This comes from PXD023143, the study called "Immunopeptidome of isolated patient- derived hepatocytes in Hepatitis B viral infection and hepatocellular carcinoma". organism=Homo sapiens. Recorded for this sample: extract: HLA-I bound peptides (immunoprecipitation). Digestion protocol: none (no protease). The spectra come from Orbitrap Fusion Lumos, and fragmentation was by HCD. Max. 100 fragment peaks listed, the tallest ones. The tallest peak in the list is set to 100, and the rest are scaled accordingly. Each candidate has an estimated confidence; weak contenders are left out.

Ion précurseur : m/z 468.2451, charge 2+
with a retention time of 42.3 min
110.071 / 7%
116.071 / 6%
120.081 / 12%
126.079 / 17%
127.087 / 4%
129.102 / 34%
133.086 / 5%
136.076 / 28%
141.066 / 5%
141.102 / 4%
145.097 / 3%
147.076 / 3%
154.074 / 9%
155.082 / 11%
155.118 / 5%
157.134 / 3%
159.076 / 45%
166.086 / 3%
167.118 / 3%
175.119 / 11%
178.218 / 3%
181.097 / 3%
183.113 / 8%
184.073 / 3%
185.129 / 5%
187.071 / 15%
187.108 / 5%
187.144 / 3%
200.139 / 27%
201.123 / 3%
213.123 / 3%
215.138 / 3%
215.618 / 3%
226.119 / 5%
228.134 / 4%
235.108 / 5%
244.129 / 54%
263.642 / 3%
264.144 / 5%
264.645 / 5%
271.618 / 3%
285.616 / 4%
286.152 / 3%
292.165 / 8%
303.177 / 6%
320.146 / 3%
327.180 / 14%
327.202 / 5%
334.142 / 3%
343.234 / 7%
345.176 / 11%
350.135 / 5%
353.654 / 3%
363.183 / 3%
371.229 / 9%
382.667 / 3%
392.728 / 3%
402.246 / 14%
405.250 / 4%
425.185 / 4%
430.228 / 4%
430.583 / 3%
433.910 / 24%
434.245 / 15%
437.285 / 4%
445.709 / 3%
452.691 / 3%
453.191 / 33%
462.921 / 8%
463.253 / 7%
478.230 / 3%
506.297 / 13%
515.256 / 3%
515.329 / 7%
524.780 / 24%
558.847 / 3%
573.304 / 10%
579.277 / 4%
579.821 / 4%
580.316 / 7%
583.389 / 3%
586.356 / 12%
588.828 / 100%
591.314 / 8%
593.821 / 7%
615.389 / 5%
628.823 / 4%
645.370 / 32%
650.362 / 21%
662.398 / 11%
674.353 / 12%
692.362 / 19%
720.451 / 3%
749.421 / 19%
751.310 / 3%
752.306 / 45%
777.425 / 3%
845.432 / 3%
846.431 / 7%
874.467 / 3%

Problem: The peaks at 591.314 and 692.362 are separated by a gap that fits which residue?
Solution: The gap comes to 101.048. The residue that fits is threonine (T), residue mass 101.048.

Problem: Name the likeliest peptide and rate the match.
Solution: DAYKITPGA, probability 99%

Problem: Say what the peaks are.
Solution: 147.08: y2 +GA; 244.13: y3 +P; 345.18: y4 +T; 586.36: y6 +KI; 749.42: y7 +Y; 187.07: b2 +DA; 350.14: b3 +Y; 478.23: b4 +K; 591.31: b5 +I; 692.36: b6 +T; 846.43: b8 +PG; 226.12: y3-H2O; 573.30: b5-H2O; 674.35: b6-H2O; 159.08: a2; 343.23: internal KIT; 405.25: internal YKI; 506.30: internal YKIT; 136.08: imm Y

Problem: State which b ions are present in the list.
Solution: b2, b3, b4, b5, b6 and b8.

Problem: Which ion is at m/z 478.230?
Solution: The identity of the m/z 478.230 peak is b4: the first 4 residues (DAYK), charge 1+.